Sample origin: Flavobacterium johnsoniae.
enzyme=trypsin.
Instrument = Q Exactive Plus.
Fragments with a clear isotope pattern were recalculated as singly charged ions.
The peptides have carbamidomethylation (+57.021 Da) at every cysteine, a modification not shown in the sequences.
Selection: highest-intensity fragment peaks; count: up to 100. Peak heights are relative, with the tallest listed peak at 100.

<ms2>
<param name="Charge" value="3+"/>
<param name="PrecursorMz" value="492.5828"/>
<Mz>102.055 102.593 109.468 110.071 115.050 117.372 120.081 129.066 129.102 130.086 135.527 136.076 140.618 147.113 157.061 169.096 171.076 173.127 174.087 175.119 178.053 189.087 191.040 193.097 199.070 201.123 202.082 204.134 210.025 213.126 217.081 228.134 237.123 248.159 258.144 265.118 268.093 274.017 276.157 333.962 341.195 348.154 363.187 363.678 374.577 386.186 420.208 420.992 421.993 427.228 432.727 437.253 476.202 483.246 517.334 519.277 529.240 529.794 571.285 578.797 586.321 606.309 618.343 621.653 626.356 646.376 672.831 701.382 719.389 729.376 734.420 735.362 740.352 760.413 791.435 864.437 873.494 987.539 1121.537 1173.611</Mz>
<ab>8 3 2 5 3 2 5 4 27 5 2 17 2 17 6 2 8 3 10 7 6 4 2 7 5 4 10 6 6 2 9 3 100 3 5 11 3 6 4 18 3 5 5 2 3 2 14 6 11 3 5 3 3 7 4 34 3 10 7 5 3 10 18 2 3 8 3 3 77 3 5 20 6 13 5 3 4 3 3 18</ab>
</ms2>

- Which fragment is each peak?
  147.11 y1, 276.16 y2, 517.33 y4, 646.38 y5, 760.41 y6, 873.49 y7, 437.25 y7²⁺, 987.54 y8, 529.79 y9²⁺, 1173.61 y10, 202.08 b2, 129.10 y1-H2O, 130.09 y1-NH3, 258.14 y2-H2O, 578.80 y10-NH3²⁺, 672.83 y12-NH3²⁺, 174.09 a2, 102.06 imm E

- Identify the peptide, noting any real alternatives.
  NSTDANLNEIKEK
Estimated confidence: firm

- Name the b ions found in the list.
  b2.